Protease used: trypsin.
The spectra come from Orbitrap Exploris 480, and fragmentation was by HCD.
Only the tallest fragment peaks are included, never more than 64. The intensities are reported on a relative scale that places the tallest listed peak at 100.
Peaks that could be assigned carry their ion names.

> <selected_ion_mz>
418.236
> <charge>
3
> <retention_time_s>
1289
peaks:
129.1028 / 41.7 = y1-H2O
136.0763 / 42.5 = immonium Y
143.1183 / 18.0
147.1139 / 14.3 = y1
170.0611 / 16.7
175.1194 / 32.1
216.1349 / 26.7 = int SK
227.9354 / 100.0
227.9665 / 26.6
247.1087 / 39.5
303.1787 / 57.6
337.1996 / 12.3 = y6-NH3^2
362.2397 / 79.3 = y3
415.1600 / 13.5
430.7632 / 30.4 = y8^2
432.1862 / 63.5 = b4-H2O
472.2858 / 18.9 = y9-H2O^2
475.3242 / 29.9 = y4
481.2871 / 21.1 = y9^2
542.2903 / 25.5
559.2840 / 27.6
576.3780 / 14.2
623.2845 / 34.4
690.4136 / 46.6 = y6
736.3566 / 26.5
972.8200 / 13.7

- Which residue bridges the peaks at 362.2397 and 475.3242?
  The interval measures 113.0845 and matches leucine or isoleucine (L/I), residue mass 113.0841.

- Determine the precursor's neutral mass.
  The m/z less the proton mass (1.00728), all multiplied by 3, is 1251.686 Da.

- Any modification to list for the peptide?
  No, nothing to report.

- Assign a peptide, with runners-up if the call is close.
  QYTGINTISKK [near certain]

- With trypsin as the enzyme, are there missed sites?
  n = 1; after K10.

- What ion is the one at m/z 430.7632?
  That's y8^2 at m/z 430.7632, in other words the last 8 residues (GINTISKK), charge 2+.

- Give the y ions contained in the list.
  y1, y3, y4, y6, y8 and y9.